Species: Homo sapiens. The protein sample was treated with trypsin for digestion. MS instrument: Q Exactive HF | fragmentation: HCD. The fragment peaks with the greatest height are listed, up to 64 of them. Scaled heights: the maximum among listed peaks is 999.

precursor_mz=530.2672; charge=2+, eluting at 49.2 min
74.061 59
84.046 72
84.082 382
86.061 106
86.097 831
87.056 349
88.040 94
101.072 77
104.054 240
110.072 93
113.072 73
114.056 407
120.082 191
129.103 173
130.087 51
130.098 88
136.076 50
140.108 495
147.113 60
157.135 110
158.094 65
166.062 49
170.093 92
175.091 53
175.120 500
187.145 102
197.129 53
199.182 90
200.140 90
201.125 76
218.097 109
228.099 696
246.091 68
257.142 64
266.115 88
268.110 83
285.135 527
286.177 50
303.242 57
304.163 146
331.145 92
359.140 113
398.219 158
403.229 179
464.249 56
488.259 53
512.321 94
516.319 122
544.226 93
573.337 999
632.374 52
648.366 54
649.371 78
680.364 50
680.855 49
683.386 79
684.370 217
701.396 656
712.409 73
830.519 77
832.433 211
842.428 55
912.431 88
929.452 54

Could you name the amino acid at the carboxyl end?
R, arginine.

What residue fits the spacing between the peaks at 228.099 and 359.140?
The gap is 131.041, which matches methionine (M), residue mass 131.040.

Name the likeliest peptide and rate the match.
(+42.01)-ANMQGLVER
Posterior probability: 0.99

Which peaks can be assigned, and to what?
175.120 = y1+ | 304.163 = y2+ | 403.229 = y3+ | 516.319 = y4+ | 573.337 = y5+ | 701.396 = y6+ | 832.433 = y7+ | 114.056 = b1+ | 228.099 = b2+ | 359.140 = b3+ | 544.226 = b5+ | 158.094 = y1-NH3+ | 683.386 = y6-H2O+ | 684.370 = y6-NH3+ | 929.452 = y8-NH3+ | 86.061 = a1+ | 331.145 = a3+ | 218.097 = internal NM-CO | 246.091 = internal NM | 84.046 = imm. E-H2O | 86.097 = imm. L/I | 87.056 = imm. N | 101.072 = imm. Q | 104.054 = imm. M